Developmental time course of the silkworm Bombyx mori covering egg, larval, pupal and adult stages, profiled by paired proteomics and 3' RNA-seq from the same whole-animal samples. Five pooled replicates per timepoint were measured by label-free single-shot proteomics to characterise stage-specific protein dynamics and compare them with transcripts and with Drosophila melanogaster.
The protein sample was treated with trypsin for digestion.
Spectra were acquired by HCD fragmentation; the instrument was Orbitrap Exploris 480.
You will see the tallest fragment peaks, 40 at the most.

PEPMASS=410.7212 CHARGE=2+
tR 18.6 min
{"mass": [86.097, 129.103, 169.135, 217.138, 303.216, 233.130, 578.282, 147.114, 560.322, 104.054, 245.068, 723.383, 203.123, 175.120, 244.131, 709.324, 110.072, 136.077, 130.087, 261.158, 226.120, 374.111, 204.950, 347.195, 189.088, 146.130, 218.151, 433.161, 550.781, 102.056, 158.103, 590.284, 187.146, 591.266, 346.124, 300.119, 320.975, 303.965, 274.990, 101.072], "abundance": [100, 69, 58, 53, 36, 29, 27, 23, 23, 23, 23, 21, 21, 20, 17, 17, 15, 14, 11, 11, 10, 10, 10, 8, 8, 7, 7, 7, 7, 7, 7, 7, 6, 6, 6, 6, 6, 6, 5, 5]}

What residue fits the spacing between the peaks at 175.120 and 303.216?
Between the peaks lies a gap of 128.096, matching lysine (K), for which the residue mass is 128.095.

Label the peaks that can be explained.
immonium Y at 136.077, y1+ at 175.120, a2+ at 233.130, y2+ at 303.216, y5+ at 560.322, y6+ at 723.383

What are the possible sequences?
PYAADKR
Estimated probability: 0.95

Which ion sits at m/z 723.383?
m/z 723.383 = y6+; the last 6 residues (YAADKR), charge 1+.

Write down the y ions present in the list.
y1, y2, y5 and y6.

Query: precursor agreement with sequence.
From the calculated m/z, 410.7192, an error of +4.8 ppm follows.